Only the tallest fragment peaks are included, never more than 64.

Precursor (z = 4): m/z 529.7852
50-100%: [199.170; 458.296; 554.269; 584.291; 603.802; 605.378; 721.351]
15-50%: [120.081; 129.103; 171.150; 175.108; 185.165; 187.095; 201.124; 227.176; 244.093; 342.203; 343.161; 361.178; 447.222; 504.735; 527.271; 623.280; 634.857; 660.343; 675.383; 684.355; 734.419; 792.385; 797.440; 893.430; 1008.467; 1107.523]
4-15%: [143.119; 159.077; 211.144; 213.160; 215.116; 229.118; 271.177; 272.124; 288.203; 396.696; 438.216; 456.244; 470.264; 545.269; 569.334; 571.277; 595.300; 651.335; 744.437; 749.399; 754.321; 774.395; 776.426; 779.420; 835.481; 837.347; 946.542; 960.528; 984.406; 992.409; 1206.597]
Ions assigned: LV-CO internal at 185.17, y3-NH3²⁺ at 187.10, ID-CO internal at 201.12, LV internal at 213.16, b2 at 227.18, ID internal at 229.12, DAG internal at 244.09, GVD internal at 272.12, b3 at 342.20, DAGV internal at 343.16, y6²⁺ at 361.18, y7²⁺ at 396.70, y8-H2O²⁺ at 438.22, y8²⁺ at 447.22, b5 at 470.26, y9²⁺ at 504.74, y4 at 527.27, y10-H2O²⁺ at 545.27, y10²⁺ at 554.27, b6 at 569.33, y5 at 584.29, y11²⁺ at 603.80, y12-H2O²⁺ at 651.34, y12²⁺ at 660.34, b7 at 684.36, y6 at 721.35, y14²⁺ at 774.40, b8-H2O at 779.42, y7 at 792.39, b8 at 797.44, y8 at 893.43, y9 at 1008.47, y10 at 1107.52, y11 at 1206.60
Shortlist: {"LIDAGVDLLVVDTAHGHSQR": 0.99}
Modifications: none
Protein: Inosine-5'-monophosphate dehydrogenase (guaB, Q577G1)
Residues: 245-264
Taxon: Brucella abortus
Precursor neutral mass: 2115.112 Da

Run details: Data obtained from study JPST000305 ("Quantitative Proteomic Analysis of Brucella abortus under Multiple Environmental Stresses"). organism=Brucella abortus. Recorded for this sample: strain: 104-M; material: cells. Protease: trypsin. The mass spectrometer used for acquisition was Q Exactive.